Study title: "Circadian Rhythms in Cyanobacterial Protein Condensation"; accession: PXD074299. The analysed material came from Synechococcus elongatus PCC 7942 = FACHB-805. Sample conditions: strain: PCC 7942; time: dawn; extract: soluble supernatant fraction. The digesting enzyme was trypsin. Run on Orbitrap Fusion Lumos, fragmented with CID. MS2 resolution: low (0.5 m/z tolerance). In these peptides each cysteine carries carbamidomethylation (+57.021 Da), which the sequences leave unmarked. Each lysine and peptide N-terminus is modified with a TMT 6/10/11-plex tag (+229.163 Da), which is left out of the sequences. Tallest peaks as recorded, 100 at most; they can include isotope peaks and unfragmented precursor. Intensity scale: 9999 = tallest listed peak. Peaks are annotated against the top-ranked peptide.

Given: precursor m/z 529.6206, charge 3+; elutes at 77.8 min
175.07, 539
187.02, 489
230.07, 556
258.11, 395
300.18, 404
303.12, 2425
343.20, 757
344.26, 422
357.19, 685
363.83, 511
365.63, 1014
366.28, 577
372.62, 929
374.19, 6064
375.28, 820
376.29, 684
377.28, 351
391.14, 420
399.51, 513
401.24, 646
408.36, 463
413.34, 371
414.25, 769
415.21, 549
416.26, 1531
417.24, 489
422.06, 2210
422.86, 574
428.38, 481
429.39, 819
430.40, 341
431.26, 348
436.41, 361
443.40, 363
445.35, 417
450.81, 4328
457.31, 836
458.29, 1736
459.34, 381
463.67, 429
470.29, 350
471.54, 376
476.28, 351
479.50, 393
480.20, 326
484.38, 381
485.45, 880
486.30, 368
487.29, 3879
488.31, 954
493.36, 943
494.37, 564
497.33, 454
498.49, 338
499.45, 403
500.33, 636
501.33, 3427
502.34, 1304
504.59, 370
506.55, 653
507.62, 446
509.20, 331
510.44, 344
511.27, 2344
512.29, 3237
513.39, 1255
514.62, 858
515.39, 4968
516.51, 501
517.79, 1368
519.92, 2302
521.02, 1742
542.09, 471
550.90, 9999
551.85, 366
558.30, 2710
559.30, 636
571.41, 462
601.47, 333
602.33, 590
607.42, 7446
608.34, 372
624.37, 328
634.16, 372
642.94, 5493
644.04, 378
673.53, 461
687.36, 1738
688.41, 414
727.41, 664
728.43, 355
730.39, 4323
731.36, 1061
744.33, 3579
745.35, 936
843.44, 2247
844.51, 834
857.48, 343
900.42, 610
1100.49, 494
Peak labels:
y1: 175.07
y2: 303.12
y3-17: 357.19
b4^2+: 365.63
y7^2+: 372.62
y3: 374.19
y3 isotope: 375.28
b1: 416.26
b1 isotope: 417.24
y8^2+: 429.39
a2: 445.35
b6^2+: 450.81
y4-17: 470.29
y4: 487.29
y4 isotope: 488.31
y9^2+: 493.36
b7^2+: 515.39
b8^2+: 550.90
y5: 558.30
y5 isotope: 559.30
b3: 602.33
b9^2+: 607.42
b10^2+: 642.94
y6: 687.36
y6 isotope: 688.41
b4: 730.39
b4 isotope: 731.36
y7: 744.33
y7 isotope: 745.35
b5: 843.44
b5 isotope: 844.51
y8: 857.48
b6: 900.42
b8: 1100.49
Candidate: WGEQIGEALAQR
Confidence: high
Monoisotopic mass: 1585.8415 Da
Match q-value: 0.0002
Precursor neutral mass: 1585.840 Da